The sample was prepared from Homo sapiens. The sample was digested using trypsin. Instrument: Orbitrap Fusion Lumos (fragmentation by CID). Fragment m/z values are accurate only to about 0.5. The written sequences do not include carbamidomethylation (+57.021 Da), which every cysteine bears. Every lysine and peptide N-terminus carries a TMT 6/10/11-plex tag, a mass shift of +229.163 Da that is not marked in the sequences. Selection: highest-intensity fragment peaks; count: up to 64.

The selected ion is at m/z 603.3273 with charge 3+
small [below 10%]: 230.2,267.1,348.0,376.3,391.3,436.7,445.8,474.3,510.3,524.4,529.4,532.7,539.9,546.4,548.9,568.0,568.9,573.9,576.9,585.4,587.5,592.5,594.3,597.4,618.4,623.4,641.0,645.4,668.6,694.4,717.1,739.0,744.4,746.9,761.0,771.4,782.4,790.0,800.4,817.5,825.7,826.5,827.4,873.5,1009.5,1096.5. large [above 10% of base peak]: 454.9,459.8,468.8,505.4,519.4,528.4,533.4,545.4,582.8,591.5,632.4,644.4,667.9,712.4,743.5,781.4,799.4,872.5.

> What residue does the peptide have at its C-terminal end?
Arginine (R).

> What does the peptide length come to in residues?
The peptide is 14 residues long.

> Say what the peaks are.
474.3  y3 +WIR
545.4  y4 +A
644.4  y5 +V
743.5  y6 +V
872.5  y7 +E
436.7  y7²⁺
1009.5  y8 +H
505.4  y8²⁺
548.9  y9²⁺ +S
641.0  y11²⁺ +PS
528.4  b3 +PSN
712.4  b5 +PS
799.4  b6 +S
468.8  b7²⁺ +H
533.4  b8²⁺ +E
582.8  b9²⁺ +V
632.4  b10²⁺ +V
667.9  b11²⁺ +A
761.0  b12²⁺ +W
817.5  b13²⁺ +I
510.3  b3-H2O
694.4  b5-H2O
781.4  b6-H2O
524.4  b8-H2O²⁺
771.4  a6
459.8  b7-H2O²⁺ or y12-H2O³⁺
529.4  b3+i
546.4  y4+i
645.4  y5+i
744.4  y6+i
800.4  b6+i
873.5  y7+i

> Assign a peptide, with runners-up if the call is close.
#1 PSNPSSHEVVAWIR [near certain]

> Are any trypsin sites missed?
Missed cleavages: none.

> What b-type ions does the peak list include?
b3, b5, b6, b7, b8, b9, b10, b11, b12 and b13.

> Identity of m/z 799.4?
m/z 799.4 is identified as b6, representing the first 6 residues (PSNPSS), charge 1+.

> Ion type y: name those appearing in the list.
y3, y4, y5, y6, y7, y8, y9 and y11.